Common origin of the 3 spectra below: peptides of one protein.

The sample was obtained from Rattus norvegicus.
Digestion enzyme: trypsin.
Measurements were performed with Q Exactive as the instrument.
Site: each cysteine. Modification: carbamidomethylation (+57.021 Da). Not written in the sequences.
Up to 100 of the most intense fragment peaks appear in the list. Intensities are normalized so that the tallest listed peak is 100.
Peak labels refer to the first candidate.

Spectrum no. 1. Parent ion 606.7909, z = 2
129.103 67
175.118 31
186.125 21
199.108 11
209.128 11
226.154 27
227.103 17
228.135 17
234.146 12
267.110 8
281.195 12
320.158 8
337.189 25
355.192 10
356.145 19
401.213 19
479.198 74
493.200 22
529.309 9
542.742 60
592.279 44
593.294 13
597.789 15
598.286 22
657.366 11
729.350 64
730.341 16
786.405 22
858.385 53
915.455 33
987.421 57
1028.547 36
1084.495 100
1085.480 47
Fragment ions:
175.12: y1 +R
479.20: y4 +GSC
592.28: y5 +I
729.35: y6 +H
858.39: y7 +E
987.42: y8 +E
1084.50: y9 +P
542.74: y9(2+)
226.15: b2 +KP
355.19: b3 +E
209.13: b2-NH3
337.19: b3-H2O
597.79: parent-H2O(2+)
598.29: parent-NH3(2+)
199.11: int(PE-CO)
227.10: int(PE)
267.11: int(EH)
356.15: int(PEE)
493.20: int(PEEH)
Call: KPEEHIGSCR
P(correct): 0.99
Could also be: n/a
Probably co-isolated: GKLEEQKPER, charge 2, m/z 607.33; its peaks: b2 186.13, y3 401.21, y4 529.31, y5 657.37, y6 786.41

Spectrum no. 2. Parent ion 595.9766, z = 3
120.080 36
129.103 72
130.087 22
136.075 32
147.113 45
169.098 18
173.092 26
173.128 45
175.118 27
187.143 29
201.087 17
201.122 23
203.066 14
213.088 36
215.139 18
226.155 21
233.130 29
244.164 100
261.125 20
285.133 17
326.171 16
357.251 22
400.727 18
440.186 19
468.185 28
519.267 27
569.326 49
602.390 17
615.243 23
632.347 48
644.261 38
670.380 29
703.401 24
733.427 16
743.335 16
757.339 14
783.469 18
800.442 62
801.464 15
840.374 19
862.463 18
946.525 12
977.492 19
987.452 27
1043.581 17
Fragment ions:
147.11: y1 +K
244.16: y2 +P
357.25: y3 +L
569.33: y5 +PD
670.38: y6 +T
783.47: y7 +L
946.53: y8 +Y
1043.58: y9 +P
203.07: b2 +SD
468.19: b4 +QH
615.24: b5 +F
743.34: b6 +K
129.10: y1-H2O
130.09: y1-NH3
226.16: y2-H2O
326.17: int(PDL)
120.08: immonium F
136.08: immonium Y
Call: SDQHFKPYLTPDLPK
P(correct): 0.99
Could also be: n/a

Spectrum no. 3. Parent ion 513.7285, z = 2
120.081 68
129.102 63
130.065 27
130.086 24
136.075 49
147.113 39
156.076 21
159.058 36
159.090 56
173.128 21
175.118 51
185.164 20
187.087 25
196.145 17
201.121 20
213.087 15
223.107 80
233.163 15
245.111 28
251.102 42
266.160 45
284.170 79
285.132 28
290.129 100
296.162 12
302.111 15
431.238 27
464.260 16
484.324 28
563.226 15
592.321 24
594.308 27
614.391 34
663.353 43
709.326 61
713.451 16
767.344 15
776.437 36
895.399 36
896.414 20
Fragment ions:
147.11: y1 +K
284.17: y2 +H
431.24: y3 +F
594.31: y4 +Y
709.33: y5 +D
895.40: y6 +W
129.10: y1-H2O
130.09: y1-NH3
266.16: y2-H2O
290.13: a2
285.13: int(FH)
302.11: int(WD)
563.23: int(DYFH)
120.08: immonium F
136.08: immonium Y
159.09: immonium W
Call: MWDYFHK
P(correct): 0.99
Could also be: n/a

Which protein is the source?
Ectonucleotide pyrophosphatase/phosphodiesterase family member 3 (Enpp3, P97675).

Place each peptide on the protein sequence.
KPEEHIGSCR (47-56), SDQHFKPYLTPDLPK (432-446), MWDYFHK (724-730).

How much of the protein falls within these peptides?
Coverage by residue: 32 of 875 (4%).